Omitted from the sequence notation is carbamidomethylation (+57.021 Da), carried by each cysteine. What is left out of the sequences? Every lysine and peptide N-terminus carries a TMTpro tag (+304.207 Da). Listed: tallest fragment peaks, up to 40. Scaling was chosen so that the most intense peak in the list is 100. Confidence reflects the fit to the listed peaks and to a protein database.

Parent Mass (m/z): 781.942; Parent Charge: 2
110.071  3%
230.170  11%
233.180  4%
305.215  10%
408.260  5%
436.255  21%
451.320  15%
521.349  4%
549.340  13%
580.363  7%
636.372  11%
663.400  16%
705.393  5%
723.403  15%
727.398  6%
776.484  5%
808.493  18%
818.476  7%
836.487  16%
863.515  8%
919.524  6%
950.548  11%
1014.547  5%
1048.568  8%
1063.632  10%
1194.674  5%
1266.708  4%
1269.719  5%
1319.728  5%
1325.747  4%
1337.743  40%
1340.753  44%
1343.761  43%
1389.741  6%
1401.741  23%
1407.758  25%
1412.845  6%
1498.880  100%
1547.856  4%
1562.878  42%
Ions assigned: 305.215 (cleaved tag), 408.260 (a1), 436.255 (b1), 451.320 (y1), 521.349 (a2), 549.340 (b2), 580.363 (y2), 636.372 (b3), 663.400 (y3-CH4SO), 705.393 (b4-H2O), 723.403 (b4), 727.398 (y3), 776.484 (y4-CH4SO), 808.493 (a5), 818.476 (b5-H2O), 836.487 (b5), 863.515 (y5-CH4SO), 919.524 (b6-CH4SO), 950.548 (y6-CH4SO), 1014.547 (y6), 1048.568 (b7-CH4SO), 1063.632 (y7-CH4SO), 1562.878 (precursor)
Peptide candidates:
1) MLSSIM(ox)EK (very strong, 99%)
Modifications: oxidation on M6
Elemental formula: C55[13C]14H121N11[15N]4O20S2
Calculated monoisotopic mass: 1561.8705 Da
Intensity explained: 44%
Precursor neutral mass: 1561.869 Da
Order not shown by the fragments: none

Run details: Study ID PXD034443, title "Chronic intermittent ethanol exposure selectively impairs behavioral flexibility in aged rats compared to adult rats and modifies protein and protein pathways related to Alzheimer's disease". The sample was taken from Rattus norvegicus. Sample conditions: material: hippocampus; time: young adult (8 weeks old at start); tmt mix: ethanol gavage and water gavage rats; fraction: 11. Protease for the digest: trypsin. Acquired on Q Exactive HF.